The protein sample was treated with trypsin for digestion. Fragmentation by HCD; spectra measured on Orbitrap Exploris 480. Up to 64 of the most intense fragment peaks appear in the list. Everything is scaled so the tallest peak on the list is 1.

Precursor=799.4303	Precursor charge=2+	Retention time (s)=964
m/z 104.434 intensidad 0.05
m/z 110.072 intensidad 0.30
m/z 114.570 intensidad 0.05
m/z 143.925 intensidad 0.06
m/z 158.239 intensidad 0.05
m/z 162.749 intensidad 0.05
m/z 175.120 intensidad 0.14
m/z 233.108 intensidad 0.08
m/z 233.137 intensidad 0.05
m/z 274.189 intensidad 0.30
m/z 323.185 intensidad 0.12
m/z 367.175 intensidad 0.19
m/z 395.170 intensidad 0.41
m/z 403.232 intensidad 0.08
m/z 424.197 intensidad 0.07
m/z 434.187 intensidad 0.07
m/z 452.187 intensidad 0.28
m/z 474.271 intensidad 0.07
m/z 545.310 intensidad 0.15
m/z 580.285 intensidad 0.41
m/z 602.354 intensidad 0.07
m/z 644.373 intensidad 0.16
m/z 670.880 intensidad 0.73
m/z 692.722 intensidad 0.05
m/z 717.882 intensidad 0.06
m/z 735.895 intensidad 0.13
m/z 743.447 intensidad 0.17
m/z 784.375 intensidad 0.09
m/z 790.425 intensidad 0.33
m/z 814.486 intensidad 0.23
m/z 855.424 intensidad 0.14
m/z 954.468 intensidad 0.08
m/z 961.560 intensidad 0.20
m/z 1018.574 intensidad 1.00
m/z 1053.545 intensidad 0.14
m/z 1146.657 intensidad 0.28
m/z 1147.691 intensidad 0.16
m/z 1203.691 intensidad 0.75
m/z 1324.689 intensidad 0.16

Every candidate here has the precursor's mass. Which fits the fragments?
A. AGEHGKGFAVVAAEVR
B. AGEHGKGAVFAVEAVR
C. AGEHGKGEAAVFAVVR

A, sequence AGEHGKGFAVVAAEVR. Ion types: b and y; matched: 22 for A, 15 for B and 12 for C.

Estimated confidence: 0.99
Assigned peaks: y1 (175.12); y2 (274.19); y3 (403.23); y4 (474.27); y5 (545.31); y6 (644.37); y7 (743.45); y8 (814.49); y9 (961.56); y10 (1018.57); y11 (1146.66); y12 (1203.69); y12^2 (602.35); y13^2 (670.88); b4 (395.17); b5 (452.19); b6 (580.29); b8 (784.38); b9 (855.42); b10 (954.47); b11 (1053.55); b14 (1324.69); b5-H2O (434.19); a4 (367.18); a5 (424.20); prec-H2O^2 (790.43); internal HGK (323.19); immonium H (110.07)